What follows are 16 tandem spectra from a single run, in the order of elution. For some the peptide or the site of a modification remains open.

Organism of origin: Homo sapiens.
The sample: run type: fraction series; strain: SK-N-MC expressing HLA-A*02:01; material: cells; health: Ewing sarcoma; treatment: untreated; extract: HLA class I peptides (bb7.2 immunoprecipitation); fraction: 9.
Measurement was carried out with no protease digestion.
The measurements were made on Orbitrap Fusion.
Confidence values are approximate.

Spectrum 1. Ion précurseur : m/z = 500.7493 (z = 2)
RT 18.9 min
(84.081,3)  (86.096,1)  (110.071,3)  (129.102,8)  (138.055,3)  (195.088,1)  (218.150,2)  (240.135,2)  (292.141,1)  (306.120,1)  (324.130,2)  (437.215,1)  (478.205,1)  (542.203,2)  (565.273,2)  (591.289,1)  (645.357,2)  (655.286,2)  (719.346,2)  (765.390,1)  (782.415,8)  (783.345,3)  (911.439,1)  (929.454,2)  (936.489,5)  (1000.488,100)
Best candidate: AM[Oxidation]HGELQKA (99%)
Mods: oxidation on M2 | Theoretical neutral mass: 999.4808 Da | Backbone bonds with an ion: 7 of 8
Peak assignments:
- prec, 1000.49
- y7, 782.42
- H immonium, 110.07
- K-NH3 immonium, 84.08
- b7, 783.35
- y2, 218.15
- b7-CH4SO, 719.35
- b5, 542.20
- b6, 655.29
- y6, 645.36
- y8, 929.45
- b5-CH4SO, 478.21
- b8, 911.44
- b6-CH4SO, 591.29
- y7-NH3, 765.39
- L/I immonium, 86.10
- b3-CH4SO, 292.14

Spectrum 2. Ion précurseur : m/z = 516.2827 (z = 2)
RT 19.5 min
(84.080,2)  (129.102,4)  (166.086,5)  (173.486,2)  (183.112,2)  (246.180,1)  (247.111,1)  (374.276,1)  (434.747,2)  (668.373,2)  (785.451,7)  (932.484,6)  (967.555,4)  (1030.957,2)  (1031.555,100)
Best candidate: VM[Oxidation]GPQEKKV (90%)
Mods: oxidation on M2 | Theoretical neutral mass: 1030.5481 Da | Backbone bonds with an ion: 4 of 8
Peak assignments:
- prec, 1031.56
- y7, 785.45
- y8, 932.48
- K-NH3 immonium, 84.08
- b2-CH4SO, 183.11
- b2, 247.11
- y3, 374.28
- y2, 246.18

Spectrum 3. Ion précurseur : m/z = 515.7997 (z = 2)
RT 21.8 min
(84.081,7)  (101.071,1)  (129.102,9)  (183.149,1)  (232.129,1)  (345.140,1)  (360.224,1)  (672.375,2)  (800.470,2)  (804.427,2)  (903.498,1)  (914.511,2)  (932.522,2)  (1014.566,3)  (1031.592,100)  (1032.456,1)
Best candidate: KVSEQVKNV (90%)
Mods: none | Theoretical neutral mass: 1029.5819 Da | Backbone bonds with an ion: 2 of 8
Peak assignments:
- K-NH3 immonium, 84.08
- y2, 232.13
- Q immonium, 101.07
- y3, 360.22

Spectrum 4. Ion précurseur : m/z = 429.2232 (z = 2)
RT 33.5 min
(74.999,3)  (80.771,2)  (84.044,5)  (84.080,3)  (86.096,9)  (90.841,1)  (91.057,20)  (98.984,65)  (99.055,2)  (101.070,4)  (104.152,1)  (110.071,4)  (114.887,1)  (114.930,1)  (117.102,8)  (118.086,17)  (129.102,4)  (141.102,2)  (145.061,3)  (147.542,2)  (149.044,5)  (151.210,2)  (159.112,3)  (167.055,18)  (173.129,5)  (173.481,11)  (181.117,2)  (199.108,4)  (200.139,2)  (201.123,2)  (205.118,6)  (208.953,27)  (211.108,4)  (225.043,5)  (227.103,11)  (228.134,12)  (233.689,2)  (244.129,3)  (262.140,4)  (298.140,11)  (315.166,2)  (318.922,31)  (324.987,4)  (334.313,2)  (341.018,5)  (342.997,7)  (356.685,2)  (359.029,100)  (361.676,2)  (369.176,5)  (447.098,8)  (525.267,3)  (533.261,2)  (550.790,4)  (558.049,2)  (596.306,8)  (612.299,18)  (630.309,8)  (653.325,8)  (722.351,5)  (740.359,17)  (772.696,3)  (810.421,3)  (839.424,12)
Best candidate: VQPEAAGSV (99%)
Mods: none | Theoretical neutral mass: 856.4290 Da | Backbone bonds with an ion: 6 of 8
Peak assignments:
- y7-H2O, 612.30
- b8, 740.36
- y1, 118.09
- b2, 228.13
- internal PEA, 298.14
- y7, 630.31
- b7, 653.33
- b6, 596.31
- y2, 205.12
- E-H2O immonium, 84.04
- b8-H2O, 722.35
- internal PEAA, 369.18
- y3, 262.14
- b2-NH3, 211.11
- Q immonium, 101.07
- y3-H2O, 244.13
- b5, 525.27
- y4-H2O, 315.17
- y6, 533.26
- a2, 200.14

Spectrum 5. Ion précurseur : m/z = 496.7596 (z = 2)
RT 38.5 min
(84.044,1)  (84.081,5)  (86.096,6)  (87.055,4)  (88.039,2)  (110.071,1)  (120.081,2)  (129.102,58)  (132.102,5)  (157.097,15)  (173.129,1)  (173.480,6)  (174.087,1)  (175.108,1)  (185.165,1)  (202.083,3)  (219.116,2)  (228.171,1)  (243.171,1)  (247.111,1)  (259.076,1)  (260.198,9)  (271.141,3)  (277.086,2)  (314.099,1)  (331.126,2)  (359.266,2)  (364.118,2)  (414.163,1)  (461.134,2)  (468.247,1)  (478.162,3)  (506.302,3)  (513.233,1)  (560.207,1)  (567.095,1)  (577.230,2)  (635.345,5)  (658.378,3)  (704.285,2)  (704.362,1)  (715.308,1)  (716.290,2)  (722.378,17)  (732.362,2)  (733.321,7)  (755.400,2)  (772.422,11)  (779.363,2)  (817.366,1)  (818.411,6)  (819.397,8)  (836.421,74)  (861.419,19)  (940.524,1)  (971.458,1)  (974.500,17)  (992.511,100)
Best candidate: GVNSEM[Oxidation]VKL (99%)
Mods: oxidation on M6 | Theoretical neutral mass: 991.5008 Da | Backbone bonds with an ion: 8 of 8
Peak assignments:
- prec, 992.51
- y7, 836.42
- a2, 129.10
- b8, 861.42
- y6, 722.38
- b2, 157.10
- y7-CH4SO, 772.42
- y2, 260.20
- y7-NH3, 819.40
- b7, 733.32
- y7-H2O, 818.41
- L/I immonium, 86.10
- K-NH3 immonium, 84.08
- y1, 132.10
- y5, 635.35
- N immonium, 87.06
- y4, 506.30
- b3, 271.14
- internal NSEM[Oxidation], 478.16
- internal NS, 202.08
- y6-CH4SO, 658.38
- internal M[Oxidation]V-CO, 219.12
- internal SEM[Oxidation], 364.12
- b7-NH3, 716.29
- y3, 359.27
- internal EM[Oxidation], 277.09
- internal NSE, 331.13
- y2-NH3, 243.17
- E-H2O immonium, 84.04
- internal NS-CO, 174.09
- internal EM[Oxidation]-H2O, 259.08
- internal M[Oxidation]V, 247.11
- y6-H2O, 704.36
- internal VK, 228.17
- b7-H2O, 715.31
- y8++, 468.25

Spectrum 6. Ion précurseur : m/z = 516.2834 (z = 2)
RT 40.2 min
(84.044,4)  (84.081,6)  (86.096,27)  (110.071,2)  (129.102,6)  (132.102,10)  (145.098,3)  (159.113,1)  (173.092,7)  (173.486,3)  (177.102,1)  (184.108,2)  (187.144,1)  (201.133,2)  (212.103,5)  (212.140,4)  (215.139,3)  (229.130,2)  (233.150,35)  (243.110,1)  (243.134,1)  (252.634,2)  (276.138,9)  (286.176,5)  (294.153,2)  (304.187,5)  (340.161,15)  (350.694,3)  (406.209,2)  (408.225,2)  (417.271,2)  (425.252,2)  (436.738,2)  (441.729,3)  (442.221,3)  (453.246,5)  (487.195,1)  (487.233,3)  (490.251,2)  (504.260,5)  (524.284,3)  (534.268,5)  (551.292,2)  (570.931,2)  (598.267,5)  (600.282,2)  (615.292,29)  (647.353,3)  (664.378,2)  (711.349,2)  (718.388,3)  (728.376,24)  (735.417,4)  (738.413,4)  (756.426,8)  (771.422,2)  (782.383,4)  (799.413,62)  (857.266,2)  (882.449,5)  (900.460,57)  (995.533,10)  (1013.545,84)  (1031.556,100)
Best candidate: KM[Oxidation]PNQIATL (99%)
Mods: oxidation on M2 | Theoretical neutral mass: 1030.5481 Da | Backbone bonds with an ion: 6 of 8
Peak assignments:
- prec, 1031.56
- b7, 799.41
- b8, 900.46
- y2, 233.15
- b5, 615.29
- L/I immonium, 86.10
- b6, 728.38
- internal PNQ, 340.16
- y1, 132.10
- b2, 276.14
- y7, 756.43
- internal AT, 173.09
- K-NH3 immonium, 84.08
- y3-H2O, 286.18
- internal PNQI, 453.25
- b8-H2O, 882.45
- b5-NH3, 598.27
- internal PN, 212.10
- y3, 304.19
- y7-H2O, 738.41
- b2-CH4SO, 212.14
- Q-NH3 immonium, 84.04
- b7-CH4SO, 735.42
- b7-NH3, 782.38
- b8-H2O++, 441.73
- b4, 487.23
- y2-H2O, 215.14
- internal PNQIA, 524.28
- internal AT-CO, 145.10
- b8-NH3++, 442.22
- b6-NH3, 711.35
- y4, 417.27
- b5-CH4SO, 551.29
- b6-CH4SO, 664.38
- a7, 771.42
- internal PN-CO, 184.11
- internal NQ, 243.11
- internal M[Oxidation]PNQ, 487.20

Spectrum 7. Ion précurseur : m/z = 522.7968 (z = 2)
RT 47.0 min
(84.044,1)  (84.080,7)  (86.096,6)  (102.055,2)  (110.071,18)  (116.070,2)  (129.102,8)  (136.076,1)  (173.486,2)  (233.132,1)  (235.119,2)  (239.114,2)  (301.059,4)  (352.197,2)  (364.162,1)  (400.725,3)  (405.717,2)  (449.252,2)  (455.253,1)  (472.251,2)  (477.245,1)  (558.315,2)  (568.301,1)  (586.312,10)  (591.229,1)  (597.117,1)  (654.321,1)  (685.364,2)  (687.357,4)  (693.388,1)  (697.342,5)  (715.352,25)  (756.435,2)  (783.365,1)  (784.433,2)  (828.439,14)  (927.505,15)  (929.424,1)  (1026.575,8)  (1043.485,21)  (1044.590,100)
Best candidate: HTLPHEIVV (99%)
Mods: none | Theoretical neutral mass: 1043.5764 Da | Backbone bonds with an ion: 7 of 8
Peak assignments:
- prec, 1044.59
- b6, 715.35
- H immonium, 110.07
- b8, 927.51
- b7, 828.44
- b5, 586.31
- L/I immonium, 86.10
- b6-H2O, 697.34
- a6, 687.36
- b2, 239.11
- b4, 449.25
- a5, 558.32
- b3, 352.20
- b7-H2O++, 405.72
- E immonium, 102.06
- internal LPHE, 477.25
- b8-H2O++, 455.25
- b5-H2O, 568.30
- y6, 693.39
- internal PHE, 364.16
- E-H2O immonium, 84.04

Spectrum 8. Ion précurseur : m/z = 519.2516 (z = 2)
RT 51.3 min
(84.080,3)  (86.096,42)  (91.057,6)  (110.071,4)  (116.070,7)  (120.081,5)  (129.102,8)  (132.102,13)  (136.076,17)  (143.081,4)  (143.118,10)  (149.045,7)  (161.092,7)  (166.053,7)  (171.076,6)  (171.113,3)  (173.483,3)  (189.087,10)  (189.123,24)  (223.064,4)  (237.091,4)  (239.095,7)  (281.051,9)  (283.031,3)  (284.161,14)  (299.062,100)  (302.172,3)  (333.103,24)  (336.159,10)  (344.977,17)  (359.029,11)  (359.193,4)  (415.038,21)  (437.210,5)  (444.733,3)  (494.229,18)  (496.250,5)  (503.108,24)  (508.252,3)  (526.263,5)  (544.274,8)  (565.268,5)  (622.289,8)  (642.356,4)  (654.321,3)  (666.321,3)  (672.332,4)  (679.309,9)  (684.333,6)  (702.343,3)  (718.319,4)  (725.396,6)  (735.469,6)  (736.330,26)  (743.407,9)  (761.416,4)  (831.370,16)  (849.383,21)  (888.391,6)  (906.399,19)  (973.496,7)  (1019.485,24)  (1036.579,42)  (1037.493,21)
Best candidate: STLGGGAGTM[Oxidation]GL (99%)
Mods: oxidation on M10 | Theoretical neutral mass: 1036.4859 Da | Backbone bonds with an ion: 10 of 11
Peak assignments:
- L/I immonium, 86.10
- y9, 736.33
- y2, 189.12
- b10, 849.38
- prec, 1037.49
- b11, 906.40
- y5, 494.23
- b10-H2O, 831.37
- b3-H2O, 284.16
- y1, 132.10
- b2, 189.09
- y3, 336.16
- y8, 679.31
- y7, 622.29
- b7, 544.27
- a2, 161.09
- b2-H2O, 171.08
- b9-H2O, 684.33
- b11-H2O, 888.39
- y4, 437.21
- b7-H2O, 526.26
- y6, 565.27
- b4, 359.19
- y9-CH4SO, 672.33
- y9-H2O, 718.32
- b9, 702.34
- y2-H2O, 171.11
- b3, 302.17

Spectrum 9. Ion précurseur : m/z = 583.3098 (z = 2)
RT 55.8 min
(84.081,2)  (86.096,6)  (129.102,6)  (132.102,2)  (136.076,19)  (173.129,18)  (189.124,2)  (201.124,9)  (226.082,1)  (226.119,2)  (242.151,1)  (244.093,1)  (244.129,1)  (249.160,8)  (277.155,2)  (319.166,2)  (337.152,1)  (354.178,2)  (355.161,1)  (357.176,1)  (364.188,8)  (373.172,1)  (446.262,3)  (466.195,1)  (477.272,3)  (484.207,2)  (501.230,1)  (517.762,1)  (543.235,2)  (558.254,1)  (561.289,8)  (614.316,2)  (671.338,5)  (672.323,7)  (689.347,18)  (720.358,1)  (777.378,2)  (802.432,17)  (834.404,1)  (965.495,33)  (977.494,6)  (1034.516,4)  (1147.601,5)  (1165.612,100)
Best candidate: SLYIQDKEGL (99%)
Mods: none | Theoretical neutral mass: 1164.6027 Da | Backbone bonds with an ion: 7 of 9
Peak assignments:
- prec, 1165.61
- y8, 965.50
- Y immonium, 136.08
- a2, 173.13
- y6, 689.35
- y7, 802.43
- b2, 201.12
- y5, 561.29
- b3, 364.19
- internal LY-CO, 249.16
- y6-NH3, 672.32
- L/I immonium, 86.10
- b8, 977.49
- y6-H2O, 671.34
- b9, 1034.52
- b4, 477.27
- y4, 446.26
- K-NH3 immonium, 84.08
- y2, 189.12
- internal LY, 277.16
- y1, 132.10
- internal IQ, 242.15
- internal DKE-H2O, 355.16
- b6, 720.36
- internal DKE, 373.17
- internal DK, 244.13
- internal IQD, 357.18
- internal QD, 244.09
- b9++, 517.76
- internal QDKE, 501.23

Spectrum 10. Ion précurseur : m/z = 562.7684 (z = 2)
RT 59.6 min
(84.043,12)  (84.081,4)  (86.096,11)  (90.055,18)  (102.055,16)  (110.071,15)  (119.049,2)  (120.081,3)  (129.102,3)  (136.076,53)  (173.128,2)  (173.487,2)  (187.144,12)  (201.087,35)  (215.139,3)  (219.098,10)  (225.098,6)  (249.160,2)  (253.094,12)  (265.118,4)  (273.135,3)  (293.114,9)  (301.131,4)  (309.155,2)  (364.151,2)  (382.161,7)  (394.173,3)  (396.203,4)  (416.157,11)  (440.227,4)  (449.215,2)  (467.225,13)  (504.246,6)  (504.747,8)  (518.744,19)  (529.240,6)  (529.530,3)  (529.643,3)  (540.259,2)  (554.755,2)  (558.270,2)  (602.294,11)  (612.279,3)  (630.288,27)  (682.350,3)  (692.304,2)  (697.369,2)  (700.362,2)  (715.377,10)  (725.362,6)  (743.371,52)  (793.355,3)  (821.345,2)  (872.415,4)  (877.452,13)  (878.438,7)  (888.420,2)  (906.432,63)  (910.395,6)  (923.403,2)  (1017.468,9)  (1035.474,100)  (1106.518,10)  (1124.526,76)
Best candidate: TLDHYLYEA (99%)
Mods: none | Theoretical neutral mass: 1123.5186 Da | Backbone bonds with an ion: 6 of 8
Peak assignments:
- b8, 1035.47
- prec, 1124.53
- b7, 906.43
- Y immonium, 136.08
- b6, 743.37
- y2-H2O, 201.09
- b5, 630.29
- y1, 90.06
- E immonium, 102.06
- H immonium, 110.07
- b4, 467.23
- internal DH, 253.09
- a2, 187.14
- E-H2O immonium, 84.04
- a5, 602.29
- internal DHY, 416.16
- L/I immonium, 86.10
- y2, 219.10
- a6, 715.38
- internal YE, 293.11
- b8-H2O, 1017.47
- y3, 382.16
- a7, 878.44
- internal DH-CO, 225.10
- internal LDHY, 529.24
- y7, 910.40
- b6-H2O, 725.36
- internal YE-CO, 265.12
- internal HY, 301.13
- internal HY-CO, 273.14
- b5-H2O, 612.28
- b2, 215.14
- y3-H2O, 364.15
- b4-H2O, 449.22
- b7-H2O, 888.42

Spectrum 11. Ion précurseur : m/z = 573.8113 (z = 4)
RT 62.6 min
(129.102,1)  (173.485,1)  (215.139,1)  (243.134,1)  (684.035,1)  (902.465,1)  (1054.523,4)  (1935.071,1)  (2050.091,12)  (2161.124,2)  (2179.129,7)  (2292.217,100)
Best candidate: LEDVQAKVLEIPYKGKDLSM[Oxidation] (60%)
Peak assignments:
- prec, 2292.22
- y18, 2050.09
- y19, 2179.13
- y9, 1054.52
- y19-H2O, 2161.12
- a2, 215.14
- y17, 1935.07
- b2, 243.13
- y18+++, 684.04

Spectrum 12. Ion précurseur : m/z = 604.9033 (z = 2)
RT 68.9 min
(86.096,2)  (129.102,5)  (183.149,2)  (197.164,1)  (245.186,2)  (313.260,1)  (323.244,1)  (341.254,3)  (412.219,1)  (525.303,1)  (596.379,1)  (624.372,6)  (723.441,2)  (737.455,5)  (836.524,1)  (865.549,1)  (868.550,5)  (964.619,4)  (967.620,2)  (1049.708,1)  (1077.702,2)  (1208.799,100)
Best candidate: KIVPAKDLVLL (98%)
Mods: none | Theoretical neutral mass: 1207.7904 Da | Backbone bonds with an ion: 5 of 10
Peak assignments:
- prec, 1208.80
- y8, 868.55
- b9, 964.62
- b3, 341.25
- y9, 967.62
- L/I immonium, 86.10
- b10, 1077.70
- y2, 245.19
- a10, 1049.71
- a3, 313.26
- b3-H2O, 323.24
- b8, 865.55

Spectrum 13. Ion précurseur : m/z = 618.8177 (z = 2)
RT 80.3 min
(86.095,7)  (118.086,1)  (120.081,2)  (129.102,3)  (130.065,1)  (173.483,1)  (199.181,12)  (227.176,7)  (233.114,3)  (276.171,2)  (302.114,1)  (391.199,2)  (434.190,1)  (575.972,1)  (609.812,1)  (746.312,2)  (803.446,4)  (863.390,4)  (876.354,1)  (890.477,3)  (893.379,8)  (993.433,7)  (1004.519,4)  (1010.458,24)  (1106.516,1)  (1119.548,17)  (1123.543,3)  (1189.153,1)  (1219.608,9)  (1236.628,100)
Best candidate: LLFKDWSNDV (99%)
Mods: none | Theoretical neutral mass: 1235.6186 Da | Backbone bonds with an ion: 7 of 9
Peak assignments:
- prec, 1236.63
- y8, 1010.46
- b9, 1119.55
- a2, 199.18
- b2, 227.18
- L/I immonium, 86.10
- y8-NH3, 993.43
- b8, 1004.52
- y7, 863.39
- b6, 803.45
- b7, 890.48
- y2, 233.11
- y9, 1123.54
- internal FKD, 391.20
- internal FK, 276.17
- F immonium, 120.08
- prec-H2O++, 609.81
- y1, 118.09
- y4, 434.19
- y9-NH3, 1106.52
- internal DW, 302.11

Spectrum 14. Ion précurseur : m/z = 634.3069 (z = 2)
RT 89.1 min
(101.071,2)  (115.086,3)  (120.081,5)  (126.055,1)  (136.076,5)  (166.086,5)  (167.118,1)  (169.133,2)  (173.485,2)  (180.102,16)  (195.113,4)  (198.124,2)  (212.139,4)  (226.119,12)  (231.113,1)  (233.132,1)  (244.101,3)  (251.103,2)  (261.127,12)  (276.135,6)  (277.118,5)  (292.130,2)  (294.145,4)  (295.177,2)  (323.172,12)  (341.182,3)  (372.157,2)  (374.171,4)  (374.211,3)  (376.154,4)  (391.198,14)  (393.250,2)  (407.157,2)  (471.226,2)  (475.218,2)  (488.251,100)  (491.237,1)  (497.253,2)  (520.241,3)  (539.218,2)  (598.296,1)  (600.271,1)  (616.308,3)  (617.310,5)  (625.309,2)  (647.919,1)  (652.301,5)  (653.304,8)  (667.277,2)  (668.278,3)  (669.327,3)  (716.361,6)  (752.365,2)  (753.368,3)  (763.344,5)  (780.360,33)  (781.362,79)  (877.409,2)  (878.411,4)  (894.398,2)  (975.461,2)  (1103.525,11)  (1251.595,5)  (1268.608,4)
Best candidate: LM[Oxidation]LDYQPPQF (99%)
Mods: oxidation on M2 | Theoretical neutral mass: 1266.5955 Da | Backbone bonds with an ion: 7 of 9
Peak assignments:
- y4, 488.25
- b6, 780.36
- y3, 391.20
- b2, 261.13
- internal QP, 226.12
- internal QPP, 323.17
- y2-H2O, 276.14
- b6-CH4SO, 716.36
- y1, 166.09
- y2-NH3, 277.12
- b5, 652.30
- Y immonium, 136.08
- F immonium, 120.08
- internal PP, 195.11
- y3-NH3, 374.17
- internal M[Oxidation]LD, 376.15
- y2, 294.15
- b3, 374.21
- y5, 616.31
- internal LDYQ, 520.24
- internal YQ, 292.13
- internal M[Oxidation]LDY, 539.22
- b4-H2O, 471.23
- internal DYQ, 407.16
- Q immonium, 101.07
- b7, 877.41
- y7, 894.40
- a6, 752.37
- internal QP-CO, 198.12
- a2, 233.13
- internal PP-CO, 167.12

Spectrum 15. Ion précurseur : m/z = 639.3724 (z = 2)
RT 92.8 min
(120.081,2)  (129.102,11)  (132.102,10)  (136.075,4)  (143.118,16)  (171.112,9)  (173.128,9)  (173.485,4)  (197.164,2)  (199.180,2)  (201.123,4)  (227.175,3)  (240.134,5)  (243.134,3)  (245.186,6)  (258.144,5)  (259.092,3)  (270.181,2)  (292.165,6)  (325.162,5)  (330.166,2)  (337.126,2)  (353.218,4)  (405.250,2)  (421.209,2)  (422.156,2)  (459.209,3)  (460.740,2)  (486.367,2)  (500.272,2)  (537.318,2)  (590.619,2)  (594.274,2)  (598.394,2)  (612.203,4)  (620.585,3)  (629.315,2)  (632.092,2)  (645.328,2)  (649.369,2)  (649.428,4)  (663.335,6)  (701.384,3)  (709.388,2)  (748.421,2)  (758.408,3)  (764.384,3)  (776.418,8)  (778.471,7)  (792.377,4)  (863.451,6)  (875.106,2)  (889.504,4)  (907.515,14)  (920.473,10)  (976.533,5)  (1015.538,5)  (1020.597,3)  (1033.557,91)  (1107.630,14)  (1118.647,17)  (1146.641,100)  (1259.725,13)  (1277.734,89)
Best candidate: GLSLEEYKLIL (99%)
Mods: none | Theoretical neutral mass: 1276.7279 Da | Backbone bonds with an ion: 9 of 10
Peak assignments:
- b10, 1146.64
- b9, 1033.56
- prec, 1277.73
- a10, 1118.65
- a2, 143.12
- y9, 1107.63
- y7, 907.52
- b8, 920.47
- y1, 132.10
- internal LS-CO, 173.13
- b2, 171.11
- y6, 778.47
- y2, 245.19
- internal YK, 292.17
- b3, 258.14
- b9-H2O, 1015.54
- b3-H2O, 240.13
- b4-H2O, 353.22
- b7, 792.38
- Y immonium, 136.08
- y7-H2O, 889.50
- internal LS, 201.12
- y5, 649.43
- internal EE, 259.09
- y8, 1020.60
- internal SLEE, 459.21
- a7, 764.38
- internal LE, 243.13
- y2-H2O, 227.18
- y4, 486.37
- internal EEY, 422.16
- internal YKL, 405.25
- b5, 500.27
- b6, 629.32
- internal SLE, 330.17
- b8++, 460.74
- internal EYK, 421.21

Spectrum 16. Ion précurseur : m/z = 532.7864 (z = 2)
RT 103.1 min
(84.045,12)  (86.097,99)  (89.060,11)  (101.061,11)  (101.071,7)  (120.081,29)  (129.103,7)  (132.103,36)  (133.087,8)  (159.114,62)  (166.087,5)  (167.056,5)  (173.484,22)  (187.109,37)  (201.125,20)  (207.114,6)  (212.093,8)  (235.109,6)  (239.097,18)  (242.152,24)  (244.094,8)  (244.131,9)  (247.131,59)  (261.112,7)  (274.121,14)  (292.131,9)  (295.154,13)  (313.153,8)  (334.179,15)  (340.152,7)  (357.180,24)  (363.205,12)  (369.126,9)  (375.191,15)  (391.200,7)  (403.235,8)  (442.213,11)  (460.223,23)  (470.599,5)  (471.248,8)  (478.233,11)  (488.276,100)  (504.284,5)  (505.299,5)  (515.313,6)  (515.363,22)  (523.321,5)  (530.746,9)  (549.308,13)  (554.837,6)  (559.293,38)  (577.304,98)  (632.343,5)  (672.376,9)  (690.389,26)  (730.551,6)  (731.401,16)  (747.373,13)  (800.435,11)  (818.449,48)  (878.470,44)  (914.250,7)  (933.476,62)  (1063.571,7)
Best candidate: SVFSGVLQDI (99%)
Mods: none | Theoretical neutral mass: 1063.5550 Da | Backbone bonds with an ion: 7 of 9
Peak assignments:
- y4, 488.28
- L/I immonium, 86.10
- b6, 577.30
- b9, 933.48
- a2, 159.11
- y2, 247.13
- b8, 818.45
- y8, 878.47
- b6-H2O, 559.29
- b2, 187.11
- y1, 132.10
- F immonium, 120.08
- b7, 690.39
- y3-H2O, 357.18
- internal LQ, 242.15
- b5-H2O, 460.22
- y7, 731.40
- y3, 375.19
- b3, 334.18
- internal FSG-H2O, 274.12
- a6, 549.31
- Q-NH3 immonium, 84.05
- b8-H2O, 800.44
- b5, 478.23
- b7-H2O, 672.38
- internal FSG, 292.13
- internal SGV, 244.13
- internal QD, 244.09
- y4-NH3, 471.25
- internal VFSG, 391.20
- Q immonium, 101.07
- internal FS, 235.11
- internal FS-CO, 207.11